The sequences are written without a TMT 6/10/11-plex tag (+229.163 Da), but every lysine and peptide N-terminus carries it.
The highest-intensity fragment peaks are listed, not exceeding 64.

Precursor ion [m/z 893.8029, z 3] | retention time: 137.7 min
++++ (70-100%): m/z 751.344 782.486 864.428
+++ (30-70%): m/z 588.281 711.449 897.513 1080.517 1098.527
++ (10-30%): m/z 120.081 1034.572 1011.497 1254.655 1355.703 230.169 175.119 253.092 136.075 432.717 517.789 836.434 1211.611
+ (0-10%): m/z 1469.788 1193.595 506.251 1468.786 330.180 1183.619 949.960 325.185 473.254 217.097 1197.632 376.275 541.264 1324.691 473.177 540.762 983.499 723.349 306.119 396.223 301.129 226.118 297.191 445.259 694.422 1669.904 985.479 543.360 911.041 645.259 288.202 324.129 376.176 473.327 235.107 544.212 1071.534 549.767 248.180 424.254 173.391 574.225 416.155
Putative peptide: GGEDYIFSLLTGYHDAPAGVVLR
Match probability: 99%
Other contenders: none found
Modified residues: only the fixed ones | Molecular formula: C120[13C]4H188N29[15N]O36 | Monoisotopic mass: 2678.3907 Da | Share of listed intensity explained: 89% | Backbone bonds with an ion: 17 of 22 | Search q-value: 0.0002 | Species: Drosophila melanogaster | Stretches of unproven order: G1-E3, P17-A18, G19-V21
Explained peaks: {"immonium F": 120.081, "immonium Y": 136.075, "y1": 175.119, "int. FS-H2O": 217.097, "int. PAG": 226.118, "cleaved tag": 230.169, "int. FS": 235.107, "int. HD": 253.092, "y2": 288.202, "int. YH": 301.129, "int. HDA": 324.129, "int. PAGV": 325.185, "int. YHD": 416.155, "int. PAGVV": 424.254, "a3": 445.259, "int. GYHD": 473.177, "b3": 473.254, "y10++": 517.789, "y5": 543.360, "b4": 588.281, "y7-NH3": 694.422, "y7": 711.449, "a5": 723.349, "b5": 751.344, "y8": 782.486, "a6": 836.434, "b6": 864.428, "y9": 897.513, "a7": 983.499, "b7": 1011.497, "y10": 1034.572, "b8-H2O": 1080.517, "b8": 1098.527, "a9": 1183.619, "b9-H2O": 1193.595, "y11": 1197.632, "b9": 1211.611, "y12": 1254.655, "b10": 1324.691, "y13": 1355.703, "y14": 1468.786, "y14 isotope": 1469.788}

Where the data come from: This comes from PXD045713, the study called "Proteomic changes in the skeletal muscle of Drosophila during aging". Source species: Drosophila melanogaster. Sample details: run type: fraction series; strain: w1118; material: thorax (skeletal muscle), male; mixed conditions: age 1 week and 8 weeks; fraction: 2. The proteins had been digested by trypsin. Measured on Orbitrap Fusion (HCD).